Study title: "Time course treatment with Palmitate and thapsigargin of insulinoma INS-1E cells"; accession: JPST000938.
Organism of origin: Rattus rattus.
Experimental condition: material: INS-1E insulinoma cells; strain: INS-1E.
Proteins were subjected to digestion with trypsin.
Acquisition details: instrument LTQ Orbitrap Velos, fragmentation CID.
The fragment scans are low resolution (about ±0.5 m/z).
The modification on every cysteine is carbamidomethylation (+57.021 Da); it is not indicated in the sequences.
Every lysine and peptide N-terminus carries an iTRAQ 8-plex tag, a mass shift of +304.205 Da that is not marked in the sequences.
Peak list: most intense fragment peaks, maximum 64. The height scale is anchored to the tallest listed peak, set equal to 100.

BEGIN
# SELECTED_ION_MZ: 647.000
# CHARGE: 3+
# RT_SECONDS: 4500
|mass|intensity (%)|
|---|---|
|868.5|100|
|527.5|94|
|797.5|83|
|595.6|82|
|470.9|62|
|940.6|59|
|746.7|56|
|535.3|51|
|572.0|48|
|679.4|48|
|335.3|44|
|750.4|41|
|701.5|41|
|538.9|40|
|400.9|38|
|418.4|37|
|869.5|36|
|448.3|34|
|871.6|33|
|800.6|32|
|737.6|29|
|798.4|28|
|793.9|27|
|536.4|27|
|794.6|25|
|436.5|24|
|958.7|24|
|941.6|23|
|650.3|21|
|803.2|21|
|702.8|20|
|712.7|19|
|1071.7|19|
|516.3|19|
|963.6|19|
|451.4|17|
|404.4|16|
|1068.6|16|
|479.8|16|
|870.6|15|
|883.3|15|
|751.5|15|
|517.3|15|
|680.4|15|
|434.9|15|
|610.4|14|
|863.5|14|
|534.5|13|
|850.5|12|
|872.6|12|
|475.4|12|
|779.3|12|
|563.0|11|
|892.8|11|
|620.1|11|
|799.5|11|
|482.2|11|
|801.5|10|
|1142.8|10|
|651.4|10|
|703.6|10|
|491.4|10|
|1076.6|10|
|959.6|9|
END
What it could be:
* LGPEVASLAM[Oxidation]DSLCR, 99%
Modifications: oxidation on M10; Molecular formula: C74[13C]7H139N22[15N]O27S2; Share of listed intensity explained: 59%; Bonds covered: 13 of 14; From protein: Amine oxidase (Ppox, D3ZVN7); Neutral mass: 1937.978 Da; Order not fixed by the main ion series: P3-E4
Ions assigned:
y7: 868.5
b8-H2O^2: 527.5
y6: 797.5
b7-H2O^2: 470.9
b12^2: 746.7
y4: 535.3
b9^2: 572.0
y2: 335.3
b4: 701.5
b1: 418.4
y7 M+1: 869.5
y3: 448.3
b6: 871.6
b5: 800.6
b12-H2O^2: 737.6
y6 M+1: 798.4
b7: 958.7
y5: 650.3
b13^2: 803.2
b8: 1071.7
y9: 1068.6
b14^2: 883.3
y7^2: 434.9
y7-H2O: 850.5
b6 M+1: 872.6
b2: 475.4
b9-H2O^2: 563.0
y11^2: 620.1
b5 M+1: 801.5
b9: 1142.8
y5 M+1: 651.4
y8^2: 491.4
b7 M+1: 959.6